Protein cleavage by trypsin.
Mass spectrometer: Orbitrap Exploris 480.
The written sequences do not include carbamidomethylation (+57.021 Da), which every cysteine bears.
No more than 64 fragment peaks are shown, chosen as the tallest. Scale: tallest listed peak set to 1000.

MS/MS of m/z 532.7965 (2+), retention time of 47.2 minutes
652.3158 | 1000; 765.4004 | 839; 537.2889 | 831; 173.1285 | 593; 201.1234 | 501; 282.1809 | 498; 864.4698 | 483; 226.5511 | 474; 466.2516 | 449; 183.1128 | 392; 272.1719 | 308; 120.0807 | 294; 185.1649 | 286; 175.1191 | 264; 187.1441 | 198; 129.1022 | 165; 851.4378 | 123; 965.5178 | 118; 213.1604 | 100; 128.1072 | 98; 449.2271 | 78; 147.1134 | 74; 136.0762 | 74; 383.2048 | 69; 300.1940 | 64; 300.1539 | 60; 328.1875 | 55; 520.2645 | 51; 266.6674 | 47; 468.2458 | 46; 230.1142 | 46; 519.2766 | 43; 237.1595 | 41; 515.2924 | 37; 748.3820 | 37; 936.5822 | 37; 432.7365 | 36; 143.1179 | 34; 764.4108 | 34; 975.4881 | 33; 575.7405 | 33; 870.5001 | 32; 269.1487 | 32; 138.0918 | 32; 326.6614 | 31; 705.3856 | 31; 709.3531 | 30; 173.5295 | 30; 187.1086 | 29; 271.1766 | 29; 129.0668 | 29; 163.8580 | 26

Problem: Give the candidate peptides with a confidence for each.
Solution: VTVIDAPGHR, probability 99%

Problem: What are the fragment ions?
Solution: y6 = 652.3158 | y7 = 765.4004 | y5 = 537.2889 | a2 = 173.1285 | b2 = 201.1234 | b3-H2O = 282.1809 | y8 = 864.4698 | y4 = 466.2516 | b2-H2O = 183.1128 | int(VI-CO) = 185.1649 | y1 = 175.1191 | y9 = 965.5178 | int(VI) = 213.1604 | y4-NH3 = 449.2271 | y7^2 = 383.2048 | b3 = 300.1940 | int(IDA) = 300.1539 | int(VID) = 328.1875 | y5-NH3 = 520.2645 | y8^2 = 432.7365 | y5^2 = 269.1487 | y6^2 = 326.6614

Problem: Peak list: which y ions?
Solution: y1, y4, y5, y6, y7, y8 and y9.